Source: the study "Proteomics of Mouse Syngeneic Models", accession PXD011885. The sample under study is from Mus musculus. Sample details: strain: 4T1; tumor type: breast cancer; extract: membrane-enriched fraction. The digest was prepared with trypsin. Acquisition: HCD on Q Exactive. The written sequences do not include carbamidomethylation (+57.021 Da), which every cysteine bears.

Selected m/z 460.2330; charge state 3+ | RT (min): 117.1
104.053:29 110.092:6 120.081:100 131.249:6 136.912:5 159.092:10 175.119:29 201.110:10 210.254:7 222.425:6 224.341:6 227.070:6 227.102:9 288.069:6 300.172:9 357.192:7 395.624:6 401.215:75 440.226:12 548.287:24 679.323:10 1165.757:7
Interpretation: LWGLTEMFPER - 99%
Calculated mass: 1377.6751 Da; Matched intensity: 81%; Protein: Mitochondrial import receptor subunit TOM22 homolog (Tomm22, Q9CPQ3); Position in protein: 48-58; Organism: Mus musculus; Precursor neutral mass: 1377.677 Da; Stretches of unproven order: L1-W2, L4-E6, P9-E10
Peak labels: 104.053 (immonium M) | 120.081 (immonium F) | 159.092 (immonium W) | 175.119 (y1) | 201.110 (y3^2) | 227.102 (int. PE) | 300.172 (b2) | 357.192 (b3) | 401.215 (y3) | 548.287 (y4) | 679.323 (y5)